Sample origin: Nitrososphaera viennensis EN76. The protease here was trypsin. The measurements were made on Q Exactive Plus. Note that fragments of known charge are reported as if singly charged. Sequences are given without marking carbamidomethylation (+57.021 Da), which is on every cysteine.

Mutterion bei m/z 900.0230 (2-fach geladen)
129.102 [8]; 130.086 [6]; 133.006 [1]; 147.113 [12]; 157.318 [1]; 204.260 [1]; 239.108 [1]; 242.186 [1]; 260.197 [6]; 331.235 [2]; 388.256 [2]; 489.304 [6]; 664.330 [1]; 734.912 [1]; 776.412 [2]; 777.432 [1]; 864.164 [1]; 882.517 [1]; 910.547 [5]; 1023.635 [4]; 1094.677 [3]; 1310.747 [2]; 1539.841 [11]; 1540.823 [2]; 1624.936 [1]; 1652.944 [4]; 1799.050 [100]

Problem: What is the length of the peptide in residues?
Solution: 17 amino acid residues.

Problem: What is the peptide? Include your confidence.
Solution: VALRTQQIIASETGAIK - 0.99

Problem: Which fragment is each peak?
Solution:
129.102: y1-H2O
130.086: y1-NH3
147.113: y1
242.186: y2-H2O
260.197: y2
331.235: y3
388.256: y4
489.304: y5
734.912: b14++
776.412: y8
910.547: b8
1023.635: b9
1094.677: b10
1310.747: b12
1539.841: b15
1624.936: a16
1652.944: b16
1799.050: precursor

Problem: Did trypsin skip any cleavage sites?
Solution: It contains 1, located after R4.

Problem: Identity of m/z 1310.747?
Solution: For m/z 1310.747, the assignment is b12: the first 12 residues (VALRTQQIIASE), charge 1+.

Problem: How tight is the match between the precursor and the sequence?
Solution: From the calculated m/z, 900.0229, an error of +0.1 ppm follows.

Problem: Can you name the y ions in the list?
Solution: y1, y2, y3, y4, y5 and y8.